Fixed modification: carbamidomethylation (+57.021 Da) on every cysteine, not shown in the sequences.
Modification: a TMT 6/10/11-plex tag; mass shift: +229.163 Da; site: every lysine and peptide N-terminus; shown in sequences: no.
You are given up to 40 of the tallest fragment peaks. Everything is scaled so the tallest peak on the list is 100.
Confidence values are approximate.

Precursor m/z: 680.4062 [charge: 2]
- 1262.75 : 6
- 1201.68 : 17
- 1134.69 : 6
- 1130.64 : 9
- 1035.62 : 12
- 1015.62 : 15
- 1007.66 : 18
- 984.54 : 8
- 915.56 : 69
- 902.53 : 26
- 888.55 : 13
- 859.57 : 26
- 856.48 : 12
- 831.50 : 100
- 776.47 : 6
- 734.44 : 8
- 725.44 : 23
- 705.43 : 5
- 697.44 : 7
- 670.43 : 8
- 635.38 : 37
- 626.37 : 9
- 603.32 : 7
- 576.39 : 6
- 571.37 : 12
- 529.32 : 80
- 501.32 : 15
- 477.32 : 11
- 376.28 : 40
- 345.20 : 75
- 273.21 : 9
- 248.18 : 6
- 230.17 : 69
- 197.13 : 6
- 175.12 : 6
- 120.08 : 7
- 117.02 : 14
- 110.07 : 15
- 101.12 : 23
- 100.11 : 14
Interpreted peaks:
m/z 197.13: internal PV
m/z 230.17: whole tag
m/z 345.20: b(1)
m/z 376.28: y(1)
m/z 501.32: a(3)
m/z 529.32: b(3)
m/z 626.37: b(4)
m/z 635.38: y(3)
m/z 697.44: a(5)
m/z 725.44: b(5)
m/z 734.44: y(4)
m/z 831.50: y(5)
m/z 856.48: b(6)
m/z 902.53: y(6)
m/z 984.54: b(7)
m/z 1015.62: y(7)
Interpretation: DLAPVMQK (near certain, 99%)
Formula: C55[13C]8H108N12[15N]2O16S
Theoretical neutral mass: 1358.7998 Da
Cleavages seen: 7 of 7
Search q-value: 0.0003
Neutral mass: 1358.798 Da
Order not shown by the fragments: none

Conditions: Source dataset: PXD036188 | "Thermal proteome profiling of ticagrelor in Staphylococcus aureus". In terms of species, the sample is from Staphylococcus aureus. The digestion used trypsin. Run on Q Exactive.